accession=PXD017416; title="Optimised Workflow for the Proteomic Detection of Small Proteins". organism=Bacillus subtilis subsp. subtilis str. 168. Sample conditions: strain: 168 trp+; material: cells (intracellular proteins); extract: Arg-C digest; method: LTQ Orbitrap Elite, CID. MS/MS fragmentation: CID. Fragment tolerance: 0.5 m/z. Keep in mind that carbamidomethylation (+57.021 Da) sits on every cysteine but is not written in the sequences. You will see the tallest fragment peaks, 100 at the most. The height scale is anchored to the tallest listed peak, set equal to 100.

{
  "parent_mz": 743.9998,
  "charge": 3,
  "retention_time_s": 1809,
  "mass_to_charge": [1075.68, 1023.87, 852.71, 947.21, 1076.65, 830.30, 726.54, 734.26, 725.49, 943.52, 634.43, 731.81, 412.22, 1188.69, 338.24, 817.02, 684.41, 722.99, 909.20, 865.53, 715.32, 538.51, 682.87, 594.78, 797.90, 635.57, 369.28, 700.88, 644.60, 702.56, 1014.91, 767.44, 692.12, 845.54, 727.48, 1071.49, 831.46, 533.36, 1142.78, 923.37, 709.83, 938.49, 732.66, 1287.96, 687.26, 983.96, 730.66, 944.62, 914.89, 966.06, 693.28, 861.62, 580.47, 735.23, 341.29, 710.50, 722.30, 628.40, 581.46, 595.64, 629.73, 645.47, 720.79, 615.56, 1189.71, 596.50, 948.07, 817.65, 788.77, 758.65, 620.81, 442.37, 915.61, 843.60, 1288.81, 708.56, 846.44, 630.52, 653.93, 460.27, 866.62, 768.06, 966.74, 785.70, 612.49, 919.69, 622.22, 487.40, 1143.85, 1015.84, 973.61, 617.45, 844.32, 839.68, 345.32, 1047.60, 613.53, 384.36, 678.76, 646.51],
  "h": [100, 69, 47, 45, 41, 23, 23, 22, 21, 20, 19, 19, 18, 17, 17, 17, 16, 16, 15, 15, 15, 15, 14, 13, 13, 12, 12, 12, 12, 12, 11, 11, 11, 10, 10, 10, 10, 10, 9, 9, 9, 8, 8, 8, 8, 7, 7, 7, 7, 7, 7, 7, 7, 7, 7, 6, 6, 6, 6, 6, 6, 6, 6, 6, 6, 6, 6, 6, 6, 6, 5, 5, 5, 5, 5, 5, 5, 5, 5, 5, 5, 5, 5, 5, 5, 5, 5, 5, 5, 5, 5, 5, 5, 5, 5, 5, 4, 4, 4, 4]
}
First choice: MKKNDIDQWQLDM[Oxidation]DDYR
Confidence: 99%
Precursor mass error: -2.5 ppm
Explained intensity: 19%
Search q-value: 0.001
Source protein: Uncharacterized lipoprotein YcdA (ycdA, O34538)
Taxon: Bacillus subtilis
Interpreted peaks:
mz,ion
338.24,y2
715.32,y5
830.30,y6
943.52,y7
1071.49,y8
617.45,b5
845.54,b7
973.61,b8
487.40,b8 2+
580.47,b9 2+
644.60,b10 2+
700.88,b11 2+
947.21,b15 2+
692.12,b11-H2O 2+
831.46,y6 M+1
846.44,b7 M+1
944.62,y7 M+1